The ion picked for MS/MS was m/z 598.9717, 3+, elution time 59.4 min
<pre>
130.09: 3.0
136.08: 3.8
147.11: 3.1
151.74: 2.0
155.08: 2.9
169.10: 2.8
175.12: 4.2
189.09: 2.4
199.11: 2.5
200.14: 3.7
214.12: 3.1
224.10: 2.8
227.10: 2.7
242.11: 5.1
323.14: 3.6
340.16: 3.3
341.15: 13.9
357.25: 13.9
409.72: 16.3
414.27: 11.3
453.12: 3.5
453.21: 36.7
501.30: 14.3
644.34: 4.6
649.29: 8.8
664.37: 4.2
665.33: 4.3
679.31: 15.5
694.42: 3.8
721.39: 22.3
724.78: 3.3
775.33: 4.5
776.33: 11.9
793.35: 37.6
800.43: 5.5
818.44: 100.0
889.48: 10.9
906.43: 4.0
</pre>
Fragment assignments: 147.11: y1; 357.25: y3; 414.27: y4; 501.30: y5; 664.37: y6; 721.39: y7; 818.44: y8; 409.72: y8^2+; 889.48: y9; 242.11: b2; 453.21: b4; 679.31: b6; 793.35: b7; 906.43: b8; 130.09: y1-NH3; 800.43: y8-H2O; 224.10: b2-H2O; 775.33: b7-H2O; 776.33: b7-NH3; 214.12: a2; 155.08: int(PG); 169.10: int(AP); 199.11: int(PE-CO); 227.10: int(PE); 323.14: int(NPE-H2O); 341.15: int(NPE); 649.29: int(PPNPEN); 665.33: int(PNPENI); 136.08: immonium Y
Top candidate: [Carbamidomethyl]-SPPNPENIAPGYSGPLK, 75%

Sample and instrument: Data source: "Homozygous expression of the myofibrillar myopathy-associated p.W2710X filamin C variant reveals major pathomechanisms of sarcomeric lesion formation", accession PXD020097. The sample was taken from Mus musculus. Experimental condition: material: soleus muscle fiber sarcoplasm, laser-microdissected; extract: tryptic digest. The proteins were cleaved with trypsin. Instrument | Q Exactive.